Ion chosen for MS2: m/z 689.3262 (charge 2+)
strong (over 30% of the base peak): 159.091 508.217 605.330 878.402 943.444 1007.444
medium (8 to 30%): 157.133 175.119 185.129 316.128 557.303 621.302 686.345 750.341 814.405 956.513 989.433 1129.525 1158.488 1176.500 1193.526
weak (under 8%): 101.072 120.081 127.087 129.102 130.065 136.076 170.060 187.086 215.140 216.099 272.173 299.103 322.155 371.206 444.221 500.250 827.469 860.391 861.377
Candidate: ALWEQELGEM[Oxidation]R
Confidence: 99%
Runners-up: none close
Mods: oxidation on M10; Error: -1.2 ppm; Intensity explained: 80%; Bonds covered: 8 of 10; Organism: Pseudomonas aeruginosa; Order not shown by the fragments: A1-L2, G8-E9
Annotated peaks: 159.091 = Imm-W; 878.402 = y(7); 1007.444 = y(8); 508.217 = y(4); 943.444 = y(8)-CH4SO; 750.341 = y(6); 157.133 = a(2); 814.405 = y(7)-CH4SO; 621.302 = y(5); 1176.500 = y(9)-NH3; 316.128 = internal WE; 1129.525 = y(9)-CH4SO; 686.345 = y(6)-CH4SO; 175.119 = y(1); 1193.526 = y(9); 185.129 = b(2); 557.303 = y(5)-CH4SO; 989.433 = y(8)-H2O; 444.221 = y(4)-CH4SO; 101.072 = Imm-Q; 371.206 = b(3); 861.377 = y(7)-NH3; 322.155 = y(2); 860.391 = y(7)-H2O; 500.250 = b(4)

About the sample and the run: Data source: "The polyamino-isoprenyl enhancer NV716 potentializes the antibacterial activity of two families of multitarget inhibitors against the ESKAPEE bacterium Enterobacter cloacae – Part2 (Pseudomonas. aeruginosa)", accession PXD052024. Source organism: Pseudomonas aeruginosa BWHPSA046. The sample: strain: PAO1; material: total cell lysate; extract: streptavidin enrichment of desthiobiotin-clicked proteins. The sample was digested using trypsin. Acquisition was done on Q Exactive Plus. Where isotope peaks gave a fragment's charge, it was converted to its singly charged m/z.